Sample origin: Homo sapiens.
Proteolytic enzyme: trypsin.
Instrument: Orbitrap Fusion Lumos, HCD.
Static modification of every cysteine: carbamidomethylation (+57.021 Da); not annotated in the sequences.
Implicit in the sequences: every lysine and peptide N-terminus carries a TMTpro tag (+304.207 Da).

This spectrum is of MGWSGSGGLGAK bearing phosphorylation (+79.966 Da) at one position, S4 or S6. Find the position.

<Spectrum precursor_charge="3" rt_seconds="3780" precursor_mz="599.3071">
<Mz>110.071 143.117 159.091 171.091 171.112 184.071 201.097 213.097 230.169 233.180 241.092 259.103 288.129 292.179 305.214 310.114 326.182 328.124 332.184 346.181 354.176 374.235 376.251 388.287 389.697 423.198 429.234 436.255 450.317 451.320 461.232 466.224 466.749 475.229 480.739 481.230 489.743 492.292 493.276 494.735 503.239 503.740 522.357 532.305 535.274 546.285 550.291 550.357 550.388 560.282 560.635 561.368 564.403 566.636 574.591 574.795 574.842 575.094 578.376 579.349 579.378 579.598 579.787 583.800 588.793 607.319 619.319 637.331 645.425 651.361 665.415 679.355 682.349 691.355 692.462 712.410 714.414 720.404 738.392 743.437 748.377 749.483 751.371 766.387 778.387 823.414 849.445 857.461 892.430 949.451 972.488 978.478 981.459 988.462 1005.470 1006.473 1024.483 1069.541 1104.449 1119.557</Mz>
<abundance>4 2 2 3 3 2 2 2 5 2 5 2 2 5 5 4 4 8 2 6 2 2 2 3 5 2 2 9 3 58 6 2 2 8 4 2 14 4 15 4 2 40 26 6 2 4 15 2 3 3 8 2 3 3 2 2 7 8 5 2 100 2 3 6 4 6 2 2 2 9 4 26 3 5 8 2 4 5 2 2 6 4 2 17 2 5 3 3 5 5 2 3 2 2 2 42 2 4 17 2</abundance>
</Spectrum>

S6, not S4, is consistent with b4 at 766.387 and b5 at 823.414. So it is S6: MGWSGS[Phospho]GGLGAK.

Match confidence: 99%
Peak identities:
451.320 y1
522.357 y2
579.378 y3
692.462 y4
749.483 y5
436.255 b1
493.276 b2
679.355 b3
766.387 b4
823.414 b5
1104.449 b8
561.368 y3-H2O
748.377 b4-H2O
892.430 b6-H3PO4
949.451 b7-H3PO4
1006.473 b8-H3PO4
1119.557 b9-H3PO4
651.361 a3
738.392 a4
143.117 internal-GL-CO
171.112 internal-GL
159.091 imm. W
305.214 whole tag